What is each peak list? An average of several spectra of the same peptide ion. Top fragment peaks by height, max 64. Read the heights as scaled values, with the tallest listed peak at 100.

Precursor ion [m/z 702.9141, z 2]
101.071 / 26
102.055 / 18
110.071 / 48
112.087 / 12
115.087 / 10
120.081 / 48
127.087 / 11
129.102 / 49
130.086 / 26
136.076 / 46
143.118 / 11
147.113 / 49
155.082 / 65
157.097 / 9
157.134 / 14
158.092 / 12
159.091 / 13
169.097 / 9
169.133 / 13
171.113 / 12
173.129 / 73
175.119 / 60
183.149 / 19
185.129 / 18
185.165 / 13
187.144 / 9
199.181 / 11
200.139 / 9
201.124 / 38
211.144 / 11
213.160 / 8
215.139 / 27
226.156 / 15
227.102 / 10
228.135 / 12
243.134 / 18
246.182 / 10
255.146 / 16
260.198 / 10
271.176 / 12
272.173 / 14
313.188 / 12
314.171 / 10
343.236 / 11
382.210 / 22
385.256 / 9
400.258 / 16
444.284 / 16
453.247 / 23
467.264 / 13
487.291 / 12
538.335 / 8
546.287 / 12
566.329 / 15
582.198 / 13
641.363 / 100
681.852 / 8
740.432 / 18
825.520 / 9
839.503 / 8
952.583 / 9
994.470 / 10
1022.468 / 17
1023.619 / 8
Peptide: PGVQALVVPGSGPVK
Assignment confidence: high
Modifications: none | Calculated mass: 1403.8136 Da | Explained intensity: 40% | Backbone bonds with an ion: 11 of 14 | Protein match: 3-isopropylmalate dehydratase large subunit (leuC, P0A6A6)
Labelled peaks:
101.071 / 26 "Imm-Q"
102.055 / 18 "?"
110.071 / 48 "?"
112.087 / 12 "?"
115.087 / 10 "?"
120.081 / 48 "?"
127.087 / 11 "a2"
129.102 / 49 "y1-H2O"
130.086 / 26 "y1-NH3"
136.076 / 46 "?"
143.118 / 11 "?"
147.113 / 49 "y1"
155.082 / 65 "b2"
157.097 / 9 "?"
157.134 / 14 "?"
158.092 / 12 "?"
159.091 / 13 "?"
169.097 / 9 "?"
169.133 / 13 "?"
171.113 / 12 "?"
173.129 / 73 "?"
175.119 / 60 "?"
183.149 / 19 "?"
185.129 / 18 "?"
185.165 / 13 "?"
187.144 / 9 "?"
199.181 / 11 "?"
200.139 / 9 "?"
201.124 / 38 "?"
211.144 / 11 "?"
213.160 / 8 "?"
215.139 / 27 "?"
226.156 / 15 "a3"
227.102 / 10 "?"
228.135 / 12 "?"
243.134 / 18 "?"
246.182 / 10 "y2"
255.146 / 16 "?"
260.198 / 10 "?"
271.176 / 12 "?"
272.173 / 14 "?"
313.188 / 12 "internal QAL"
314.171 / 10 "?"
343.236 / 11 "y3"
382.210 / 22 "b4"
385.256 / 9 "?"
400.258 / 16 "y4"
444.284 / 16 "?"
453.247 / 23 "b5"
467.264 / 13 "?"
487.291 / 12 "y5"
538.335 / 8 "a6"
546.287 / 12 "?"
566.329 / 15 "b6"
582.198 / 13 "?"
641.363 / 100 "y7"
681.852 / 8 "?"
740.432 / 18 "y8"
825.520 / 9 "?"
839.503 / 8 "y9"
952.583 / 9 "y10"
994.470 / 10 "?"
1022.468 / 17 "?"
1023.619 / 8 "y11"

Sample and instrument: Species sampled: Escherichia coli. Fragmented by HCD.